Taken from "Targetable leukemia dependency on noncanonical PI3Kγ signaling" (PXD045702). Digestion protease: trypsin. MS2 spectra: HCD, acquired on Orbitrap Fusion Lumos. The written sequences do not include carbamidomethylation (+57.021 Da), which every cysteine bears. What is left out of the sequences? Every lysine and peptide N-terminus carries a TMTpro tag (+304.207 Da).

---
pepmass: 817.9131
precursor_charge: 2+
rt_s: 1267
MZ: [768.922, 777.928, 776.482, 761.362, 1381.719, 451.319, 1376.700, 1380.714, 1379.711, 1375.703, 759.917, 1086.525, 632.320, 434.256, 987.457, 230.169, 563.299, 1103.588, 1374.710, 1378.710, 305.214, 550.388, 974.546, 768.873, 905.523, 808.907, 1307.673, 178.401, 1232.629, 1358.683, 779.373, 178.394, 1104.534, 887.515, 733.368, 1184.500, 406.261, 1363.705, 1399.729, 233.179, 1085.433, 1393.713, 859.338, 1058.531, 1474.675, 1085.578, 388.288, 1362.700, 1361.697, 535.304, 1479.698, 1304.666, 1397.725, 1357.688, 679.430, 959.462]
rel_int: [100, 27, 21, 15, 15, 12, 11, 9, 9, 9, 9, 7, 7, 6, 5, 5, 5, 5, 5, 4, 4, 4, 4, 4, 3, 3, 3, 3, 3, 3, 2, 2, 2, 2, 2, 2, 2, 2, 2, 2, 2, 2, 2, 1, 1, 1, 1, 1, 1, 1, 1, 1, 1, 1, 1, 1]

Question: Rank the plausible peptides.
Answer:
1) EES(+79.97)EPEVK (prob. 99%)

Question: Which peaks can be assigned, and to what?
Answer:
ion	m/z
cleaved tag	305.21
a_1	406.26
b_1	434.26
y_1	451.32
a_2	535.30
y_2	550.39
b_2	563.30
b_3-H3PO4	632.32
y_3	679.43
b_4-H3PO4	761.36
parent-H3PO4^2+	768.92
y_4	776.48
parent-H2O^2+	808.91
b_4	859.34
y_5-H2O	887.52
y_5	905.52
y_6-H3PO4	974.55
b_6-H3PO4	987.46
b_6	1085.43
b_7-H3PO4	1086.53
y_7-H3PO4	1103.59
b_7	1184.50

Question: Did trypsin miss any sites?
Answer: The peptide contains none.

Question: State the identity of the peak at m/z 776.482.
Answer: The ion y_4 gives the peak at m/z 776.482; it corresponds to the last 4 residues (PEVK), charge 1+.